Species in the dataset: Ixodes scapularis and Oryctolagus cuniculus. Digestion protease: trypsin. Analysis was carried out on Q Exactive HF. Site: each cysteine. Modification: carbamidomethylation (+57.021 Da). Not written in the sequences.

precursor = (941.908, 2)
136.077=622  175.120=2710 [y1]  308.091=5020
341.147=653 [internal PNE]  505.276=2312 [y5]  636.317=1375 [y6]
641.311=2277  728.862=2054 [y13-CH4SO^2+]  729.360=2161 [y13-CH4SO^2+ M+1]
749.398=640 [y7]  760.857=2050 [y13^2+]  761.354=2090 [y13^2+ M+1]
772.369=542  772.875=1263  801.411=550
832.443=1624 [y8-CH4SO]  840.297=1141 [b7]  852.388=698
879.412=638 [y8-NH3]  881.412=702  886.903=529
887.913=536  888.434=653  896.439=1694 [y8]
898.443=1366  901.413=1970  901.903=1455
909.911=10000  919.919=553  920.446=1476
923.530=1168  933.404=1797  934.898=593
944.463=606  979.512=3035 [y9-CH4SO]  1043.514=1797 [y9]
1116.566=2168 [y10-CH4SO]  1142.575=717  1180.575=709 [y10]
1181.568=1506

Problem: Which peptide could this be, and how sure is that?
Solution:
- DCSPNEHFM[Oxidation]IMGATTR | 0.99

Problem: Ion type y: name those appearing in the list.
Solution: y1, y5, y6, y7, y8, y9, y10 and y13.

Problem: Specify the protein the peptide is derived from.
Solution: Putative vitellogenin-1 (A0A4D5RGV6, Ixodes scapularis), residues 1432 to 1447; it is shared, with other genes numbering 1.